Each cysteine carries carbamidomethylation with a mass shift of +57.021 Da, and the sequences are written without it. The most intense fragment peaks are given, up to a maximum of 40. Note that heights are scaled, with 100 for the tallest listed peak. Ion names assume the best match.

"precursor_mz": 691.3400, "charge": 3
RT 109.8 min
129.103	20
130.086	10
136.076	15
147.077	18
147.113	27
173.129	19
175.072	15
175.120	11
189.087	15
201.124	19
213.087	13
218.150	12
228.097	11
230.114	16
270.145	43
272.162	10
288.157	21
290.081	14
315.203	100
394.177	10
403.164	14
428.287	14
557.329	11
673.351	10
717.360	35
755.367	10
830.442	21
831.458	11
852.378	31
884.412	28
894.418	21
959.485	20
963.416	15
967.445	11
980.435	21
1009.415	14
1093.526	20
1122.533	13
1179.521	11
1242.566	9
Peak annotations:
315.203,y3
717.360,y6
884.412,b9
147.113,y1
830.442,y7
129.103,y1-H2O
959.485,y8
201.124,y2-NH3
147.077,a2
230.114,int TQ
175.072,b2
403.164,int ELC
290.081,int CE
428.287,y4
218.150,y2
967.445,b10-H2O
557.329,y5
228.097,b3-H2O
130.086,y1-NH3
755.367,b8
1242.566,b12
Peptide call: SSAATHSLETQELCEIPAK, almost certain
Chemical formula: C86H142N24O33S | Cleavages seen: 11 of 18 | Taxon: Homo sapiens | Precursor neutral mass: 2070.998 Da | Stretches of unproven order: A3-L8, T10-Q11
Further peaks fit a co-eluting peptide: STVLQSELESCK [z=2] - b2 189.087, b3 288.157, y3 394.177, y7 852.378, y8 980.435, y9 1093.526

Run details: Organism(s): Homo sapiens. The sample: strain: HEK293T; material: cells; method: Q Exactive, data-dependent MS/MS. Digestion protease: trypsin. Fragmentation was carried out by HCD.